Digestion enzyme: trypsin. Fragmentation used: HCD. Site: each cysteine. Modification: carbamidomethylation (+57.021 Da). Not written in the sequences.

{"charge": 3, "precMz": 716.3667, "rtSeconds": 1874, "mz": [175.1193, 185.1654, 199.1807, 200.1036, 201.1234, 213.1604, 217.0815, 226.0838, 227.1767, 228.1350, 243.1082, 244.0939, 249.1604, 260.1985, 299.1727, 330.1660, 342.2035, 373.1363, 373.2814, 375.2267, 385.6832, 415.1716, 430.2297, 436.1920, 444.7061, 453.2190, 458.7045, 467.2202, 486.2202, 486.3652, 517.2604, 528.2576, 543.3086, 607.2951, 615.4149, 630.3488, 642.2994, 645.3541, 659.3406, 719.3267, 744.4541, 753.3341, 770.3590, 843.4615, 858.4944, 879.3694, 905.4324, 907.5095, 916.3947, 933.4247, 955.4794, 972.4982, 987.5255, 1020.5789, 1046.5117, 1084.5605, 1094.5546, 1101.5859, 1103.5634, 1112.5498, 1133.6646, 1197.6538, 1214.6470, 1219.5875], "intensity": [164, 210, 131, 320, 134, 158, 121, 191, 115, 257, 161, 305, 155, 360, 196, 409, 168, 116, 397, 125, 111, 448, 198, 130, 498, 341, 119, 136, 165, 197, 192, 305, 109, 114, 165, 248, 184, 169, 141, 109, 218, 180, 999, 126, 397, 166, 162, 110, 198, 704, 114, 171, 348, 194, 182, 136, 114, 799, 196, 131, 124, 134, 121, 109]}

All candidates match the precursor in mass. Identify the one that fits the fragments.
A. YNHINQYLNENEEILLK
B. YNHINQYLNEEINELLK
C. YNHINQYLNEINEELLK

A: YNHINQYLNENEEILLK. Matched b and y ions: 17 for A, 14 for B and 14 for C.

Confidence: firm, 99%
Assignments:
199.1807,int. IL-CO
226.0838,int. NE-H2O
227.1767,int. IL
228.1350,int. IN
243.1082,int. NQ
244.0939,int. NE
260.1985,y2
373.1363,int. ENE
373.2814,y3
385.6832,b6(2+)
415.1716,b3
458.7045,b7-NH3(2+)
467.2202,b7(2+)
486.2202,int. NEEI
486.3652,y4
528.2576,b4
615.4149,y5
642.2994,b5
744.4541,y6
753.3341,b6-NH3
770.3590,b6
858.4944,y7
905.4324,a7
916.3947,b7-NH3
933.4247,b7
987.5255,y8
1046.5117,b8
1084.5605,y9-NH3
1101.5859,y9
1197.6538,y10-NH3
1214.6470,y10